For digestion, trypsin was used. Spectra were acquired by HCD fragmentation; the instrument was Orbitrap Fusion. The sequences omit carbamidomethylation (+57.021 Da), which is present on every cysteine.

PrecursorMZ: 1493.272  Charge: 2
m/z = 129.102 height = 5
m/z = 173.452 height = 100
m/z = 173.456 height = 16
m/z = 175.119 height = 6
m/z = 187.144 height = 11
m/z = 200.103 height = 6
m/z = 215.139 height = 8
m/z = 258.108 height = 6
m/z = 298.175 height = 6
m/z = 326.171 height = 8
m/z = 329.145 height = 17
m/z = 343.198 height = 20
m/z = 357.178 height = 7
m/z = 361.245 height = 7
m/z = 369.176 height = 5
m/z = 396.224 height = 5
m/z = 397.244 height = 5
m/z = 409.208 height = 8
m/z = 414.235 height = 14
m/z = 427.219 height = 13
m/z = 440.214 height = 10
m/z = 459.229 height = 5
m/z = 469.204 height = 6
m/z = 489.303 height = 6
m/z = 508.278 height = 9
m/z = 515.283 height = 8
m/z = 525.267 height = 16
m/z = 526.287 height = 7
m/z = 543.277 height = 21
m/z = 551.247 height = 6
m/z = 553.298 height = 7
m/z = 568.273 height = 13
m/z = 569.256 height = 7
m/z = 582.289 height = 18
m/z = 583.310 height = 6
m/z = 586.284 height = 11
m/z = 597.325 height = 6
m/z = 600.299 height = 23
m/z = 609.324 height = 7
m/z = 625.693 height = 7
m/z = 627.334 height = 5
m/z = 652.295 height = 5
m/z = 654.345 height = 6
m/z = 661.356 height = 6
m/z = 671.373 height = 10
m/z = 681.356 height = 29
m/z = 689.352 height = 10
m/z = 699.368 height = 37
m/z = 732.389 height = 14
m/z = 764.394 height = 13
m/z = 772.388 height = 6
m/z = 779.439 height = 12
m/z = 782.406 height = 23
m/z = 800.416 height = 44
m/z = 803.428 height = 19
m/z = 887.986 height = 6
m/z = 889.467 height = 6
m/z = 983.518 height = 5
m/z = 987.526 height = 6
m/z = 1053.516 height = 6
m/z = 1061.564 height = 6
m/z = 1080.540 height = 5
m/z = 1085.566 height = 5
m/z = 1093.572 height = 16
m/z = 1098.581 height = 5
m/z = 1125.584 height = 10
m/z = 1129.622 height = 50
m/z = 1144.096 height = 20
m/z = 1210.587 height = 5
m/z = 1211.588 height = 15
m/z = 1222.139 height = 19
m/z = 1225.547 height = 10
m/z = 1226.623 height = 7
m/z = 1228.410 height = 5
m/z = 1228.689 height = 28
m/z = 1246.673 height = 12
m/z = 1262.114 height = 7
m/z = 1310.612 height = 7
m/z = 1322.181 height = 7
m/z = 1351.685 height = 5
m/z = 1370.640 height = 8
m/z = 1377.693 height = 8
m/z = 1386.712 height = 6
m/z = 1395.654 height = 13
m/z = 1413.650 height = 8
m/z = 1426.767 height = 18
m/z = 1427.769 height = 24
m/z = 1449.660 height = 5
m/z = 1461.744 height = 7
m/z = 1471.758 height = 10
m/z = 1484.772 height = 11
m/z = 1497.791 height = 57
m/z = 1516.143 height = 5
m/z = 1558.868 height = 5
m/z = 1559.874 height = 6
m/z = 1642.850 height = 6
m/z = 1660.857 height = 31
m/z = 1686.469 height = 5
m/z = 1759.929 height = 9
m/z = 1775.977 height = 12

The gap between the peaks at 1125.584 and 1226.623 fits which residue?
The step is 101.039; threonine (T) has residue mass 101.048 and matches it.

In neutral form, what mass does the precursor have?
2984.529 Da, where the mass equals 2 times (m/z − 1.00728).

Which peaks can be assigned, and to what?
y3: 361.245
y4: 489.303
y6: 732.389
y7: 803.428
y10: 1129.622
y11: 1228.689
y14: 1497.791
y15: 1660.857
y16: 1759.929
y18^2+: 987.526
y20^2+: 1093.572
y21^2+: 1144.096
y23^2+: 1222.139
y25^2+: 1322.181
b2: 215.139
b3: 343.198
b4: 414.235
b5: 543.277
b6: 600.299
b7: 699.368
b8: 800.416
b11: 1125.584
b12: 1226.623
y1-H2O: 129.102
y26-NH3^2+: 1377.693
b3-NH3: 326.171
b4-H2O: 396.224
b5-H2O: 525.267
b6-H2O: 582.289
b7-H2O: 681.356
b8-H2O: 782.406
a2: 187.144
a5: 515.283
a7: 671.373
precursor-NH3^2+: 1484.772
int. QA: 200.103
int. EQ: 258.108
int. VTP: 298.175
int. QAE: 329.145
int. AEGV: 357.178
int. PGDV: 369.176
int. TPDI: 427.219
int. PDITV: 526.287
int. PDITVY: 689.352

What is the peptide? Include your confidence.
TIQAEGVTPDITVYPGDVPTKANEQTLK
Assignment confidence: 99%
Other possibilities: none in contention

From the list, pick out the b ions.
b2, b3, b4, b5, b6, b7, b8, b11 and b12.